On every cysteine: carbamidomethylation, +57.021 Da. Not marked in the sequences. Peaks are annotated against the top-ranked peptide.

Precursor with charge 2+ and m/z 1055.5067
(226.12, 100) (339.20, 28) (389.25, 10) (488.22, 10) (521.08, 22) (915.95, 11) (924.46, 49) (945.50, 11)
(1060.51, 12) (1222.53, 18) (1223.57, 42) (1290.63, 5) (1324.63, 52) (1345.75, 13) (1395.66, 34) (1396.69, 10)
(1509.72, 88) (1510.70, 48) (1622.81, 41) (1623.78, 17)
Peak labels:
y3 +ITR	389.25
y8	945.50
y9 +D	1060.51
y10 +Y	1223.57
y11 +T	1324.63
y12 +A	1395.66
y13 +N	1509.72
y14 +I	1622.81
y16^2 +PQ	924.46
b4	488.22
y16-17^2	915.95
int(PQ)	226.12
int(PQI)	339.20
Peptide matches:
1) DFPQINATYDDEAQIITR, 0.99
Molecular formula: C92H140N24O33
Calculated monoisotopic mass: 2109.0015 Da
Mass error: -1.2 ppm
Intensity explained: 79%
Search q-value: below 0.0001
Residues whose order the peaks leave open: D1-F2, P3-Q4, D11-I15, I16-R18

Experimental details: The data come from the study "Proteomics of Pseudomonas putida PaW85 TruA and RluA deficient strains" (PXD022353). Material from Pseudomonas putida KT2440 was analysed. Sample conditions: strain: PaW85 (KT2440 isogenic); material: whole cells; genotype: wild type; medium: M9 glucose + casamino acids; time: mid-log phase. Protein digestion was performed with trypsin. Acquisition was done on LTQ Orbitrap XL.